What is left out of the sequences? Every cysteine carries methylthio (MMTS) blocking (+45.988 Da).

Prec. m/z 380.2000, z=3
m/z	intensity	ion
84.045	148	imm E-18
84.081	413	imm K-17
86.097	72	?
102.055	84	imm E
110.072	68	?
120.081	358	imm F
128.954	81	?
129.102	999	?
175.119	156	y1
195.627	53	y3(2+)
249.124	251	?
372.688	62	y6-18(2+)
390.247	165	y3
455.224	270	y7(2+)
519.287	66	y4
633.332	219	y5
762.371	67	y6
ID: TKFENESKR (almost certain, 99%)
Modifications: none
Monoisotopic mass: 1137.5778 Da
Precursor mass error: +0.3 ppm
Explained intensity: 58%
Backbone bonds with an ion: 6 of 8
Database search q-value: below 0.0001
Taxon: Saccharomyces cerevisiae
Precursor neutral mass: 1137.578 Da
Stretches of unproven order: T1-K2, S7-K8

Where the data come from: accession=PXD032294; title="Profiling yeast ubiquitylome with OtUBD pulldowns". Organism: Saccharomyces cerevisiae. Sample conditions: material: whole cell lysate, affinity pulldown eluate; medium: YPD; time: mid-exponential phase. Digestion protease: trypsin. Spectra were acquired on Q Exactive.